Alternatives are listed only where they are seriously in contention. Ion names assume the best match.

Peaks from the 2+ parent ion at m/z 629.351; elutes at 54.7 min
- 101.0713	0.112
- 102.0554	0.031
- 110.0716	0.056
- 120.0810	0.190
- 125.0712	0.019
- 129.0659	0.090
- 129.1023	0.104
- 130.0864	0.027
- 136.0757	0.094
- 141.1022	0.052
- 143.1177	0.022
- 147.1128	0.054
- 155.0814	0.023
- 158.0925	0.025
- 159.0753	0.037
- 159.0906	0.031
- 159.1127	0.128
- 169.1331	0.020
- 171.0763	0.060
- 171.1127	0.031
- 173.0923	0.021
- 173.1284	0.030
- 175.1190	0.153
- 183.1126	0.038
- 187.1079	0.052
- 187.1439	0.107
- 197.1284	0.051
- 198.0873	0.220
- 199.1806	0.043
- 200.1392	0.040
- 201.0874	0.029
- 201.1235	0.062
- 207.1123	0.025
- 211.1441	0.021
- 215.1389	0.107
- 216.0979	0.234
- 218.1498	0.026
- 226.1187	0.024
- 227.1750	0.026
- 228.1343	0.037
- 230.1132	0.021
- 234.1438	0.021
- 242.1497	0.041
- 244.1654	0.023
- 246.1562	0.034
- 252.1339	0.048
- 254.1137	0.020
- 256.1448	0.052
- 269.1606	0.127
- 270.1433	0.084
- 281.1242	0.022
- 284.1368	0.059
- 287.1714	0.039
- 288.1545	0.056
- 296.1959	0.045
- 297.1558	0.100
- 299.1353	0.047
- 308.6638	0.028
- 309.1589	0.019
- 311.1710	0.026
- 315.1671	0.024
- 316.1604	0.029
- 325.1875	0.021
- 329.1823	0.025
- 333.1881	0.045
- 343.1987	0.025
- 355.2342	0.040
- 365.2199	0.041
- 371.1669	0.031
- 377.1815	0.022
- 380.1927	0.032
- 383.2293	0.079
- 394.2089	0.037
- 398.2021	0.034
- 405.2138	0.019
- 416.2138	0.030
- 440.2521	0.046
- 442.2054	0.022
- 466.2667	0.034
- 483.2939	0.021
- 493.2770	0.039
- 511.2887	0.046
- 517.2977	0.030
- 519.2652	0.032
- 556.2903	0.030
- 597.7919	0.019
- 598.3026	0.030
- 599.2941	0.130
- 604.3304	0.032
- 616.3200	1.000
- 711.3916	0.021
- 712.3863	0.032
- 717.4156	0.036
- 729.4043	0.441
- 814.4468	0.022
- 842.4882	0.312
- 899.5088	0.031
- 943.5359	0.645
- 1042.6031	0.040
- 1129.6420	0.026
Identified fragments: 175.1190 [y1] | 246.1562 [y2] | 333.1881 [y3] | 519.2652 [y4] | 616.3200 [y5] | 729.4043 [y6] | 842.4882 [y7] | 943.5359 [y8] | 1042.6031 [y9] | 1129.6420 [y10] | 129.0659 [b2] | 216.0979 [b3] | 315.1671 [b4] | 416.2138 [b5] | 158.0925 [y1-17] | 316.1604 [y3-17] | 599.2941 [y5-17] | 711.3916 [y6-18] | 198.0873 [b3-18] | 297.1558 [b4-18] | 398.2021 [b5-18] | 511.2887 [b6-18] | 101.0713 [a2] | 287.1714 [a4] | 159.0753 [int AS] | 159.1127 [int SV-28] | 173.1284 [int VT-28] | 183.1126 [int VT-18] | 187.1079 [int SV] | 187.1439 [int TL-28] | 197.1284 [int TL-18] | 199.1806 [int LL-28] | 201.1235 [int VT] | 211.1441 [int LP] | 215.1389 [int TL] | 227.1750 [int LL] | 256.1448 [int PW-28] | 270.1433 [int SVT-18] | 284.1368 [int PW] | 288.1545 [int SVT] | 442.2054 [int PWSA] | 159.0906 [imm. W]
Proposed peptide: GASVTLLPWSAR, probability 99%
PTMs: none | Chemical formula: C57H92N16O16 | Monoisotopic mass: 1256.6877 Da | Protein's organism: Drosophila melanogaster

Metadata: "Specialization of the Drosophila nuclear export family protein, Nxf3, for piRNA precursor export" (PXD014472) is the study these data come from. Organism: Drosophila melanogaster. Sample conditions: strain: w1118; material: ovary; genotype: wild type (control); time: 3-5 days old; treatment: Nxf3 immunoprecipitation; extract: anti-Nxf3 immunoprecipitate, on-bead trypsin digest. Proteins were subjected to digestion with trypsin. The spectra come from Q Exactive HF, and fragmentation was by HCD.